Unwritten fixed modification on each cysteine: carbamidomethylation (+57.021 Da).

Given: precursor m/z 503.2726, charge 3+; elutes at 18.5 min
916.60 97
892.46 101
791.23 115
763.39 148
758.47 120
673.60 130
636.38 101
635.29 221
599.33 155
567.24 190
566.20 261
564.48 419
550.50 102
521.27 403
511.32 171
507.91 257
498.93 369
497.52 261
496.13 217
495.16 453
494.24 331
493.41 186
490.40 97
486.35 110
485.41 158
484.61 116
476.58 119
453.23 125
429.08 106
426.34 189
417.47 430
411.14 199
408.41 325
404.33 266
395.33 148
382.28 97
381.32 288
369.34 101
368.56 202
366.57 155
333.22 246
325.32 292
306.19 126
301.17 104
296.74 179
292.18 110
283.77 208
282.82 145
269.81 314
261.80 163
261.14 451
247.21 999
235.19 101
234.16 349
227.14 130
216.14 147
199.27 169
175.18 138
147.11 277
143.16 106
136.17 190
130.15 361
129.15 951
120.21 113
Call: LRGGHAGTTYIFSK
Confidence in the match: 99%
Calculated mass: 1506.7943 Da | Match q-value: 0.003 | Protein's organism: Homo sapiens | Residues the ladder does not order: L1-H5
Peak labels: {"y1": 147.11, "y2": 234.16, "y3": 381.32, "y4": 494.24, "y6": 758.47, "y8": 916.60, "b5": 521.27, "b5^2": 261.14, "b6^2": 296.74, "b7^2": 325.32, "b9^2": 426.34, "b10^2": 507.91, "b11^2": 564.48, "y1-H2O": 129.15, "y2-H2O": 216.14, "b10-H2O^2": 498.93, "prec-H2O^3": 497.52, "Imm-F": 120.21, "y3 iso1": 382.28}

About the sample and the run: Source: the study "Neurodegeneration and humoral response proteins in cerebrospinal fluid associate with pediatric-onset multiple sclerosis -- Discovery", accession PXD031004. The sample originates from Homo sapiens. Sample details: material: cerebrospinal fluid; time: first demyelinating attack. Cleavage enzyme: trypsin. MS used: Orbitrap Fusion. Fragments were measured at unit resolution, so match them within 0.5 m/z.